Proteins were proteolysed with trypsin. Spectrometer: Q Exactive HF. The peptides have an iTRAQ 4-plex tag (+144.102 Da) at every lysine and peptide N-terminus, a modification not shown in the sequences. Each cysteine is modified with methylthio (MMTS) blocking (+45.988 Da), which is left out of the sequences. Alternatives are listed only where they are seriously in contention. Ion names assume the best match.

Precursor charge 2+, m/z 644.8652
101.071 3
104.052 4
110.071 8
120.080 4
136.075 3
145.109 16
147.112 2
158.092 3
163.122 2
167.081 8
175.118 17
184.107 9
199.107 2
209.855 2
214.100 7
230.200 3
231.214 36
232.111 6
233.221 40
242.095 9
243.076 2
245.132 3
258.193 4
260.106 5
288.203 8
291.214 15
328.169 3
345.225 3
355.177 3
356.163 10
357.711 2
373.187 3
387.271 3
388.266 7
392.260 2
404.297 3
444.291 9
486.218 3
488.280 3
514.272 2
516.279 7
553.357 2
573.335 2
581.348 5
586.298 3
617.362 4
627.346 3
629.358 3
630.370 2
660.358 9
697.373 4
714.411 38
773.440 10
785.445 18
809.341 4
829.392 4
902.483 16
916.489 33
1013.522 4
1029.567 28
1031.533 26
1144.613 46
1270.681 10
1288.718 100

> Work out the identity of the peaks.
145.109 → whole tag
158.092 → y1-NH3
175.118 → y1
230.200 → a1
258.193 → b1
387.271 → y3
488.280 → a3
516.279 → b3
573.335 → y5
629.358 → b4
660.358 → y6
773.440 → y7
902.483 → y8
1013.522 → y9-H2O
1031.533 → y9
1288.718 → p

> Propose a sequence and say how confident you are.
#1 LEELSGELVR (prob. 98%)